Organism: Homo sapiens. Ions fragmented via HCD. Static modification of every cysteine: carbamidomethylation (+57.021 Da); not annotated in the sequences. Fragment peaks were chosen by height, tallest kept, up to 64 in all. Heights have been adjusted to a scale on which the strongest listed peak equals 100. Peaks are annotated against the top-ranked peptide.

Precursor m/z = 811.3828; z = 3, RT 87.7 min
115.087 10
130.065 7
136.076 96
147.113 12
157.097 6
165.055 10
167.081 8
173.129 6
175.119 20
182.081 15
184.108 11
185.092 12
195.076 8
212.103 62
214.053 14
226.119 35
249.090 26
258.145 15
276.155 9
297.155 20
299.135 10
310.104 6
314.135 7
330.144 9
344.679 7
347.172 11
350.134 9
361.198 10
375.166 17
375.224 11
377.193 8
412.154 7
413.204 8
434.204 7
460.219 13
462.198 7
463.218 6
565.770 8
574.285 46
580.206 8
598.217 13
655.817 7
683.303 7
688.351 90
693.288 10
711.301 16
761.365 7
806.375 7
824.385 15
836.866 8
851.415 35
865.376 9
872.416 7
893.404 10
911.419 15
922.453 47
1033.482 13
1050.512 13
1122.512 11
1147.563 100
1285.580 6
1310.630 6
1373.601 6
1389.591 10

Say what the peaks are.
147.11 y1 | 276.16 y2 | 375.22 y3 | 688.35 y6 | 344.68 y6(2+) | 851.42 y7 | 922.45 y8 | 1050.51 y9 | 1147.56 y10 | 574.29 y10(2+) | 1310.63 y11 | 655.82 y11(2+) | 761.37 y13(2+) | 249.09 b2 | 412.15 b3 | 598.22 b5 | 711.30 b6 | 824.39 b7 | 911.42 b8 | 1122.51 b10 | 1285.58 b11 | 258.15 y2-H2O | 1033.48 y9-NH3 | 565.77 y10-NH3(2+) | 185.09 b2-CH4SO | 580.21 b5-H2O | 693.29 b6-H2O | 806.38 b7-H2O | 893.40 b8-H2O | 683.30 a6 | 184.11 int(PN-CO) | 212.10 int(PN) | 226.12 int(PQ) | 297.16 int(PQA) | 299.14 int(SPN) | 314.14 int(PSE) | 350.13 int(YGE) | 375.17 int(PNY) | 413.20 int(PSEV) | 460.22 int(YPQA) | 462.20 int(SPNY) | 463.22 int(YGEI) | 136.08 immonium Y

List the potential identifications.
TM[Oxidation]YGEILSPNYPQAYPSEVEK
Reliability: high
Alternative assignments: none in contention

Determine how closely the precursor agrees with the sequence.
The calculated m/z is 811.3824, so the error is +0.5 ppm.

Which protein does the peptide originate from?
Complement C1s subcomponent (C1S, P09871), residues 18 to 38.

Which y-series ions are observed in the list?
y1, y2, y3, y6, y7, y8, y9, y10, y11 and y13.